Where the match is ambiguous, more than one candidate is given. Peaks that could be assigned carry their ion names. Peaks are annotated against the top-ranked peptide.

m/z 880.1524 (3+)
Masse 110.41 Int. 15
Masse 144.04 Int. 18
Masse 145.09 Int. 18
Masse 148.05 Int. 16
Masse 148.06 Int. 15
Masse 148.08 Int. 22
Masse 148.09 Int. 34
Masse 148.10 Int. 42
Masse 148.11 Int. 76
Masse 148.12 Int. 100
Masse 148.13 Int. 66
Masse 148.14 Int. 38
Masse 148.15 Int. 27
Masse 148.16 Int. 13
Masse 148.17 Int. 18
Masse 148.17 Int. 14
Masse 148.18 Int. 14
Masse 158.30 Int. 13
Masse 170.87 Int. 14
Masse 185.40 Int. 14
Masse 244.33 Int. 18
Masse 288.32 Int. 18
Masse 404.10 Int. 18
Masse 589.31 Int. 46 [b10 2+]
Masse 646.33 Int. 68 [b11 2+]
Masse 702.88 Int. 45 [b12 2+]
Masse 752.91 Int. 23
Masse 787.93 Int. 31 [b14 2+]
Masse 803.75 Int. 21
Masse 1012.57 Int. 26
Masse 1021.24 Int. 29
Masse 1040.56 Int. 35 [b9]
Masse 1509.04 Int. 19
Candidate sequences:
1. RLPVTNEMVHNLVAIELAYINTK: tentative

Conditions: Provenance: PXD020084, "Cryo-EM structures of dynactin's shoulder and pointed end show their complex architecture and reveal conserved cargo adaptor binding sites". Organism: Homo sapiens. Purified dynactin crosslinked with BS3, acetone precipitated, reduced, alkylated, Lys-C/trypsin digested; crosslinks enriched by SCX or peptide SEC fractionation; nanoLC on 50 cm EASY-Spray column, Orbitrap Fusion Lumos data-dependent acquisition. Sample conditions: run type: fraction series; material: purified dynactin complex from brain; treatment: BS3 crosslinking; dose: 1.5 mM BS3; time: 2 hours crosslinking at 4 °C; extract: strong cation exchange crosslink enrichment; fraction: SCX fractions 20-21. Enzymatic digestion was performed using trypsin. Instrument = Orbitrap Fusion Lumos.